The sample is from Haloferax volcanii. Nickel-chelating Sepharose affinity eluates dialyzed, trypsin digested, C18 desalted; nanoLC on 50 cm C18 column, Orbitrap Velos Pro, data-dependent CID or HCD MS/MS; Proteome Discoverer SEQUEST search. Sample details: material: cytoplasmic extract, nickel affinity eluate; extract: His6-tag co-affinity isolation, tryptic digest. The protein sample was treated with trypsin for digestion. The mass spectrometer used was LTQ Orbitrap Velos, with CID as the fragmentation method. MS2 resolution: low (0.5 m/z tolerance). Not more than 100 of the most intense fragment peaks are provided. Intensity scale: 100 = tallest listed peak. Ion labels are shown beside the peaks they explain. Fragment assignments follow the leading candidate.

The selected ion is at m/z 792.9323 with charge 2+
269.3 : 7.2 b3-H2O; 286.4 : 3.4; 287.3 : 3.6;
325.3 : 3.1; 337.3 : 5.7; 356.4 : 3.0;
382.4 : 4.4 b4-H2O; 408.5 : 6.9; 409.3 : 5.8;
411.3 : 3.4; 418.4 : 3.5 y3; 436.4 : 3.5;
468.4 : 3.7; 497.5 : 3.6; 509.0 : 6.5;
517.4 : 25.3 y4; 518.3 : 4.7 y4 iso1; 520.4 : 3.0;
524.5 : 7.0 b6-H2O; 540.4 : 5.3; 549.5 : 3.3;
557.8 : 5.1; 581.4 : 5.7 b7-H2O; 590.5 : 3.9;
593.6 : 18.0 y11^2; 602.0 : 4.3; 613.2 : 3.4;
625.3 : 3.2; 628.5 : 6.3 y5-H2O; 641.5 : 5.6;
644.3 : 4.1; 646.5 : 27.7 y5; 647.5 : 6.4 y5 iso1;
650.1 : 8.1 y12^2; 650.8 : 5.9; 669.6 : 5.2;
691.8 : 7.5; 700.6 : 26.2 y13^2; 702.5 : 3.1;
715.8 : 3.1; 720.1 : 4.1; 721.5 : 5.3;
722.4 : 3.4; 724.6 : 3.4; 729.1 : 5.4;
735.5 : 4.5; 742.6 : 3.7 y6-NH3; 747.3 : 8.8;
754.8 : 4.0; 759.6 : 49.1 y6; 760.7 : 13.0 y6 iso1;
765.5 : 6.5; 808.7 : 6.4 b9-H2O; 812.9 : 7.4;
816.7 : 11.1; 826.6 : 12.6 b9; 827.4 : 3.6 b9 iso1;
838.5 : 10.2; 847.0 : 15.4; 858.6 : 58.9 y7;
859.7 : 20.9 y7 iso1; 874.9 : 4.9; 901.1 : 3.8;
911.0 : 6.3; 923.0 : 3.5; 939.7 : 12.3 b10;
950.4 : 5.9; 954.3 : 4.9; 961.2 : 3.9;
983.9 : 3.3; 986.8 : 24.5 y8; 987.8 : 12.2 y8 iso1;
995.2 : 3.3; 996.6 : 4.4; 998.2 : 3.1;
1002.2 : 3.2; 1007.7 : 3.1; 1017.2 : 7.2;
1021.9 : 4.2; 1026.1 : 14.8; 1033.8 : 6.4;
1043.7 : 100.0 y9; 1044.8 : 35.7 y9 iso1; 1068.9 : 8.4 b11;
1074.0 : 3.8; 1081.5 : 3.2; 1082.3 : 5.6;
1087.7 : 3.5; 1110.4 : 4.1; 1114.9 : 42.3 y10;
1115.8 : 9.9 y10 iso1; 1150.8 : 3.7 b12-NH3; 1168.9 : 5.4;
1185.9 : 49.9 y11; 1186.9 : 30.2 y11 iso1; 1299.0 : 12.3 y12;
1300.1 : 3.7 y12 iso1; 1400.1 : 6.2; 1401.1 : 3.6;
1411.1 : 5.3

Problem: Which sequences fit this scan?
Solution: GQTIAAGKVLEVNER
Confidence: fairly confident

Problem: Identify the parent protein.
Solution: Elongation factor 1-alpha (tuf, A0A6C0USX6), residues 407 to 421; number of other genes with the same peptide: 1.

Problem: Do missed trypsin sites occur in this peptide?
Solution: The enzyme failed to cut after K8, giving a count of 1.